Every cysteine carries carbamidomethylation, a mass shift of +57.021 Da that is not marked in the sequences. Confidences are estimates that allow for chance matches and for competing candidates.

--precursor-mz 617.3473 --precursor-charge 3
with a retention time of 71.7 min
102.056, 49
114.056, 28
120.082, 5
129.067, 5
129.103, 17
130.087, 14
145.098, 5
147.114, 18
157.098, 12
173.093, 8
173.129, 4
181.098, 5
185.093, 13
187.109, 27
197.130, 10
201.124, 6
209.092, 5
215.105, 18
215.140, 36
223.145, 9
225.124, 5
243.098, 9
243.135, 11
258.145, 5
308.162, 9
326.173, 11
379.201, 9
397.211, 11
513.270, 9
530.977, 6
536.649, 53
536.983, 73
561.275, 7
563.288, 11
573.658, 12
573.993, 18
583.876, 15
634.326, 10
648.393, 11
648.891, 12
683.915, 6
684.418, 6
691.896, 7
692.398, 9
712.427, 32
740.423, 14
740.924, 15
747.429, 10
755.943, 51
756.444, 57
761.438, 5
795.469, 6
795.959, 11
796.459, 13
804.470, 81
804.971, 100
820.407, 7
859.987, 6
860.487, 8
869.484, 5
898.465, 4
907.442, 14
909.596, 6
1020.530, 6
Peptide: (+42.01)-AEPSGAETRPPIRVTVK
Probability: 99%
Other possibilities: none
PTMs: acetylation on the N-terminus
Calculated mass: 1849.0058 Da
Precursor mass error: +7.7 ppm
Cleavages seen: 9 of 16
Species: Homo sapiens
Precursor neutral mass: 1849.020 Da
Order not fixed by the main ion series: T8-R9, P10-V16
Assignments: y15++ 13C = 804.971, y15++ = 804.470, y15+++ 13C = 536.983, y14++ 13C = 756.444, y15+++ = 536.649, y14++ = 755.943, imm. E = 102.056, y4-NH3++ = 215.140, y13++ = 712.427, b1 = 114.056, y1 = 147.114, a2 = 215.105, y1-H2O = 129.103, y10++ = 583.876, y1-NH3 = 130.087, y15-NH3++ 13C = 796.459, y11++ 13C = 648.891, y11++ = 648.393, y15-NH3++ = 795.959, y14-NH3++ = 747.429, b2 = 243.098, y16-H2O++ 13C = 860.487, y12++ 13C = 684.418, y15-H2O++ = 795.469, y16-H2O++ = 859.987, y8 = 909.596, y12++ = 683.915

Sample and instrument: Species: Homo sapiens. Cleavage enzyme: trypsin. Spectra were acquired by HCD fragmentation.